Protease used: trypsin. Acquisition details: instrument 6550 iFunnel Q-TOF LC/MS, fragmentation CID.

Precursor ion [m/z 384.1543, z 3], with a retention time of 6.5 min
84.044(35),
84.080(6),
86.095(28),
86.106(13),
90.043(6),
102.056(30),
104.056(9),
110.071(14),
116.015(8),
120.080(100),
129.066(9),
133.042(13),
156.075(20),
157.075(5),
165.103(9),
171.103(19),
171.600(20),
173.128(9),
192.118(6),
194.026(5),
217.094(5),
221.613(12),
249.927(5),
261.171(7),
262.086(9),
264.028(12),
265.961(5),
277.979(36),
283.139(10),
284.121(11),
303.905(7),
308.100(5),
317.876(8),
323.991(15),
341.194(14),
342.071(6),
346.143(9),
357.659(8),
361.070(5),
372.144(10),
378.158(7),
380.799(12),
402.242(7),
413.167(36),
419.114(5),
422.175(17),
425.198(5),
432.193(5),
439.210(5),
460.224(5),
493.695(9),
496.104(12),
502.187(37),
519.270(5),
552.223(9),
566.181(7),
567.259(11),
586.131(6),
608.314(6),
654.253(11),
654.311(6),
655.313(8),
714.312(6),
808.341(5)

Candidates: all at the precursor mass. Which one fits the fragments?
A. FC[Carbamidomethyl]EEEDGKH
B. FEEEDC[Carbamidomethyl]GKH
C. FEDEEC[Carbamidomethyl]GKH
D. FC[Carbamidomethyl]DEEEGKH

Choose A, FC[Carbamidomethyl]EEEDGKH. In terms of matched b and y ions, the counts are 9 for A, 4 for B, 4 for C and 6 for D.

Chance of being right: 0.99
Ions assigned: y1 (156.075); y3 (341.194); y3++ (171.103); y6 (714.312); y6++ (357.659); y7++ (422.175); y8++ (502.187); b2 (308.100); b4 (566.181); y5-H2O (567.259); y7-H2O++ (413.167); E-H2O immonium (84.044); K-NH3 immonium (84.080); E immonium (102.056); H immonium (110.071); F immonium (120.080); C(cam) immonium (133.042)